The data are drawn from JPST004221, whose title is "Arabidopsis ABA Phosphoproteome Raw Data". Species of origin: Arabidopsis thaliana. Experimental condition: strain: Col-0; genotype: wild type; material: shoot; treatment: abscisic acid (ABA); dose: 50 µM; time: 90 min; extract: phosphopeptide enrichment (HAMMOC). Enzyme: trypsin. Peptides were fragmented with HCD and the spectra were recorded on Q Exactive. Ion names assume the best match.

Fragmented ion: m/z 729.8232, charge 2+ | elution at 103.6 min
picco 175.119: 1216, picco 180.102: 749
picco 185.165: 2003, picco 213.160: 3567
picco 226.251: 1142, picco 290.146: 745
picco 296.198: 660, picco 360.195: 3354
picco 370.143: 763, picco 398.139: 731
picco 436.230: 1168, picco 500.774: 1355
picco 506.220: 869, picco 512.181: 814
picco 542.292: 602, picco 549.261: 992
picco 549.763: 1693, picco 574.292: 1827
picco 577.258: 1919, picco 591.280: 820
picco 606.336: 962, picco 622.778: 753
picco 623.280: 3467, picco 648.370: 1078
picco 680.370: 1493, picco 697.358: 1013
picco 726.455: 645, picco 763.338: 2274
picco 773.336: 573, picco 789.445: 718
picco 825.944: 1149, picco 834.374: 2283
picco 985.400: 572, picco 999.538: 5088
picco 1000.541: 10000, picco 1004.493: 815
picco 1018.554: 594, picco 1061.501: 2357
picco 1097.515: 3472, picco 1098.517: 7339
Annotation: 175.119 (y1 +R); 290.146 (y2 +D); 506.220 (y4 +TD); 577.258 (y5 +A); 763.338 (y6 +W); 834.374 (y7 +A); 1061.501 (y10 +GGL); 398.139 (b3 +C(triox)FV); 512.181 (b5 +GG); 370.143 (a3)
Match: C(triox)FVGGLAWATDDR (prob. 0.85)
Mods: trioxidation on C1; Calculated monoisotopic mass: 1457.6245 Da; Mass error: +5.0 ppm; Explained intensity: 19%; Bond coverage: 8 of 12